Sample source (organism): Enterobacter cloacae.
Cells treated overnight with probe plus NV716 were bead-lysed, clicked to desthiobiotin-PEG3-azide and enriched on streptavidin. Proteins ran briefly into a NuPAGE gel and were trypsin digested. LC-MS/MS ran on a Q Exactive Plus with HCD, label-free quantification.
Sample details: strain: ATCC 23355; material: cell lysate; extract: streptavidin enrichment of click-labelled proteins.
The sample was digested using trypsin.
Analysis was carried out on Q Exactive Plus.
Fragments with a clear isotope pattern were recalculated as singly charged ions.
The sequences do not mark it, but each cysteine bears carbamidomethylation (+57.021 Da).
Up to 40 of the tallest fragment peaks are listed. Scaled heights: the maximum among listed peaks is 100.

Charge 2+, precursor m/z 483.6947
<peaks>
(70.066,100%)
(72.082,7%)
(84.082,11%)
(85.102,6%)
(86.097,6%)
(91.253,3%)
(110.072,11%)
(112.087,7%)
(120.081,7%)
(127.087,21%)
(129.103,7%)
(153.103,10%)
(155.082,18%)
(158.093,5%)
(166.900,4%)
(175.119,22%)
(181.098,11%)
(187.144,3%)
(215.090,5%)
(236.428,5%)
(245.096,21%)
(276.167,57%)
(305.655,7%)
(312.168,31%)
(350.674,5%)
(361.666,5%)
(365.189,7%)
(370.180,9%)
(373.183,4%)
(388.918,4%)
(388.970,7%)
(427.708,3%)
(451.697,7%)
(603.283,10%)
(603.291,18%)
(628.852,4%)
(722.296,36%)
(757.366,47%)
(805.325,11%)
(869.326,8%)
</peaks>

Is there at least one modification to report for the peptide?
Yes. Reportable: oxidation on M2.

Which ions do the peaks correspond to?
175.119	y1+
276.167	y2+
722.296	y6+
869.326	y7+
245.096	b2+
158.093	y1-NH3+
373.183	y3-H2O+
181.098	b2-CH4SO+
451.697	prec-CH4SO++
70.066	imm P
112.087	imm R-NH3

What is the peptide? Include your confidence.
PM[+15.9949]SEDDTR (very strong)

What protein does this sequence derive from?
M20 family metallopeptidase (HWQ14_21415, A0A7H8UJM7), residues 89 to 96.